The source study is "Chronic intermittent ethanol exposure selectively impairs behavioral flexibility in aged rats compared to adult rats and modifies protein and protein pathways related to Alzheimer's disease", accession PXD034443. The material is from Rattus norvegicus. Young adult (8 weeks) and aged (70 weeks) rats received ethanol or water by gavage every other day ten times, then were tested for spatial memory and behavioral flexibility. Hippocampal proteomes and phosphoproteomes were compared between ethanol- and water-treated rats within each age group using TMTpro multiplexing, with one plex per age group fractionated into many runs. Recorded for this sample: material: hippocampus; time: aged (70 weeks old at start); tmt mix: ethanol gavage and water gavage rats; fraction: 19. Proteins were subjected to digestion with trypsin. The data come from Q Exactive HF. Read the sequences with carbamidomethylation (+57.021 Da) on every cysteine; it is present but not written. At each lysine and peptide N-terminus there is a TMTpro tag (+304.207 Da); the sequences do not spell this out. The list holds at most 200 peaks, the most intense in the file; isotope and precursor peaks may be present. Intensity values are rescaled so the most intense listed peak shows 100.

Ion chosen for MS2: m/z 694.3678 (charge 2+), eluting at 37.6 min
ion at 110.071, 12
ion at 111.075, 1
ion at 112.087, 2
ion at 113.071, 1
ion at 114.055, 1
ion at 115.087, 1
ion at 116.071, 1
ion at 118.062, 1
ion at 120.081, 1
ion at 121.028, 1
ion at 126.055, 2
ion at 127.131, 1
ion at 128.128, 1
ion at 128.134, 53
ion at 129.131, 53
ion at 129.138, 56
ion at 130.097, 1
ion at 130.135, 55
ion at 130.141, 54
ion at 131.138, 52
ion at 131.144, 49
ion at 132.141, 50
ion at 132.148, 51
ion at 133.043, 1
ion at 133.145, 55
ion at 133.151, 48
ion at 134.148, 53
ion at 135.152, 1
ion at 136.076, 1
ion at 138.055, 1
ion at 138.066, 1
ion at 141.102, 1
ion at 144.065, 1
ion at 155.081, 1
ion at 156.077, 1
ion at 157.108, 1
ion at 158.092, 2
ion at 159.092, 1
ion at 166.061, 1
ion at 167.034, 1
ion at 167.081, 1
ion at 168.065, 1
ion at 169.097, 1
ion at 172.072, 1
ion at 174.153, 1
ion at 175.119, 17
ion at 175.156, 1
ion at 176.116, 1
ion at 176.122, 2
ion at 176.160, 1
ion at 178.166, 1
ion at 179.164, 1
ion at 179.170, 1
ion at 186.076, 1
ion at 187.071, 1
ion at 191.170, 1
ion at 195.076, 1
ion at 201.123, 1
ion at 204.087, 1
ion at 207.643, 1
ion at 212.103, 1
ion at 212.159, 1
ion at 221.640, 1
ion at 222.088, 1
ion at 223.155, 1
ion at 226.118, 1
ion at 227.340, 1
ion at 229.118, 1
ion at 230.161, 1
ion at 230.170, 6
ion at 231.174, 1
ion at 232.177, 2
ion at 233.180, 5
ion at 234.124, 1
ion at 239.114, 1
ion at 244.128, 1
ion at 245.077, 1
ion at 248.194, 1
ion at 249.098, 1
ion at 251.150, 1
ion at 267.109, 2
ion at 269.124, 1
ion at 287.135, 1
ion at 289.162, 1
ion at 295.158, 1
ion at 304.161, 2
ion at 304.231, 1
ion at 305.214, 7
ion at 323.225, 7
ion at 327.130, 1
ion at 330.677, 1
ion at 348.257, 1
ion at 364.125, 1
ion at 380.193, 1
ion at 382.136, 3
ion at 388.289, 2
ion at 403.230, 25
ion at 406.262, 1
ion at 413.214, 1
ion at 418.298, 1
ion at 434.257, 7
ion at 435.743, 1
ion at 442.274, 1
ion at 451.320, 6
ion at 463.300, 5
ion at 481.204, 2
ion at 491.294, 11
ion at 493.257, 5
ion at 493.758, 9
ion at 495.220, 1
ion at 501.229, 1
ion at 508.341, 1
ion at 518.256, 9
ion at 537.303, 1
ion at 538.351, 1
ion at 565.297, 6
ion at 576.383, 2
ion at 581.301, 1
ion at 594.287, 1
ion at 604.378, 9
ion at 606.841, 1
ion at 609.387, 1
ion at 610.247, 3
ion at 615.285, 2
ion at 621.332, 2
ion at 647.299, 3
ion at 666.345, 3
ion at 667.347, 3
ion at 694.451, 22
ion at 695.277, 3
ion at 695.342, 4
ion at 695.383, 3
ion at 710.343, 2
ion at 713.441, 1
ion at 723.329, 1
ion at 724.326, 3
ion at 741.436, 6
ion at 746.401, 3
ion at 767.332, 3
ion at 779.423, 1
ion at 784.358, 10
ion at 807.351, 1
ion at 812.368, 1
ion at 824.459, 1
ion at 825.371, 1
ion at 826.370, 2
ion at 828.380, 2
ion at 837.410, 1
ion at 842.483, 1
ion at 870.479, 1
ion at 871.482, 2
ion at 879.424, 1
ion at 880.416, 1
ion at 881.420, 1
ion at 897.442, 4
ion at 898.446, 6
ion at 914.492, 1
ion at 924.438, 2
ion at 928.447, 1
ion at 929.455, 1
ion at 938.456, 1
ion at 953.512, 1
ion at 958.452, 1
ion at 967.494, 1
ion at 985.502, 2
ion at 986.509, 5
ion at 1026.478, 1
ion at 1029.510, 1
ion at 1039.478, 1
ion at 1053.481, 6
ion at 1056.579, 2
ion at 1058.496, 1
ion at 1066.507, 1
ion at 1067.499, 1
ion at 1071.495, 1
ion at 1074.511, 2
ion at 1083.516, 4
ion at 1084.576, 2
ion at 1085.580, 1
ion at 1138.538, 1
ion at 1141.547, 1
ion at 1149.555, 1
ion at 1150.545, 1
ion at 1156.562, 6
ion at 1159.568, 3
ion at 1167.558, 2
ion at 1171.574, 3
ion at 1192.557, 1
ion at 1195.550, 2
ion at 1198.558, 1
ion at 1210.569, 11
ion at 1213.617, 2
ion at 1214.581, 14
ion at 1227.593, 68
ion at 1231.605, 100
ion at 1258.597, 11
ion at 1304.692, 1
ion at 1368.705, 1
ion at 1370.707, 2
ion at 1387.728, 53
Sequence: WIHEDVER
Probability correct: 99%
Modified residues: only the fixed ones
Calculated monoisotopic mass: 1386.7217 Da
Share of listed intensity explained: 67%
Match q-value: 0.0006
Protein match: Calumenin (Calu, G3V6S3)
Precursor neutral mass: 1386.721 Da
Residues the ladder does not order: none
Ions assigned:
imm. H: 110.071
imm. H+i: 111.075
imm. R-NH3: 112.087
reporter ion: 127.131
reporter ion: 128.128
reporter ion: 128.134
reporter ion: 129.131
reporter ion: 129.138
reporter ion: 130.135
reporter ion: 130.141
reporter ion: 131.138
reporter ion: 131.144
reporter ion: 132.141
reporter ion: 132.148
reporter ion: 133.145
reporter ion: 133.151
reporter ion: 134.148
reporter ion: 135.152
y1-H2O: 157.108
y1-NH3: 158.092
imm. W: 159.092
y1: 175.119
y1+i: 176.122
y2-NH3: 287.135
y2: 304.161
whole tag: 305.214
int(HED-H2O): 364.125
int(IHE): 380.193
int(HED): 382.136
y3: 403.230
b4(2+): 435.743
a1: 463.300
int(HEDV): 481.204
b1: 491.294
b5(2+): 493.257
int(IHED): 495.220
y4-NH3: 501.229
y4: 518.256
a2: 576.383
b2: 604.378
y5: 647.299
a3: 713.441
b3: 741.436
y6-NH3: 767.332
y6: 784.358
a4: 842.483
b4: 870.479
y7-H2O: 879.424
y7-NH3: 880.416
y7: 897.442
b5-H2O: 967.494
b5: 985.502
a6: 1056.579
b6: 1084.576
b6+i: 1085.580
b7: 1213.617
parent: 1387.728